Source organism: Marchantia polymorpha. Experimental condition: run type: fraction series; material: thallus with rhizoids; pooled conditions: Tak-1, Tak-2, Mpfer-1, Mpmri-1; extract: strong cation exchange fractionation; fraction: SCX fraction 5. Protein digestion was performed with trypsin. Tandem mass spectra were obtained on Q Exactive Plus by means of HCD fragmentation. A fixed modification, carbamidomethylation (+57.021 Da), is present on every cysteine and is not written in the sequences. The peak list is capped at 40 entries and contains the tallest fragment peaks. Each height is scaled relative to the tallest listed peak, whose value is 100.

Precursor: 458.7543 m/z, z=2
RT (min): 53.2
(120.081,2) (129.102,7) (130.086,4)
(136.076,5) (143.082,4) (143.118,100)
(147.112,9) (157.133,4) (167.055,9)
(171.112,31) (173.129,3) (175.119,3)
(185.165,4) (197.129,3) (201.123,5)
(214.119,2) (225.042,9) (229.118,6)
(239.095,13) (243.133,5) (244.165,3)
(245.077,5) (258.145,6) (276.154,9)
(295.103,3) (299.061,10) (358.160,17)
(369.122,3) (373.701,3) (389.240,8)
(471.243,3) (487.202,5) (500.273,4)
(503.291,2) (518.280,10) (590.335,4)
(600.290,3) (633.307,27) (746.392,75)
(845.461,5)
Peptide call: AVLDELEK (0.50); alternatively AVIDELEK (0.50)
The sequence fits with Ile and with Leu.
Observed mass: 915.494 Da
Annotation for the leading candidate:
mz,ion
129.102,y1-H2O
130.086,y1-NH3
143.118,a2
147.112,y1
171.112,b2
201.123,internal LD-CO
229.118,internal LD
243.133,internal EL
245.077,internal DE
258.145,y2-H2O
276.154,y2
358.160,internal LDE
373.701,y6²⁺
389.240,y3
471.243,internal LDEL
487.202,internal DELE
500.273,y4-H2O
518.280,y4
633.307,y5
746.392,y6
845.461,y7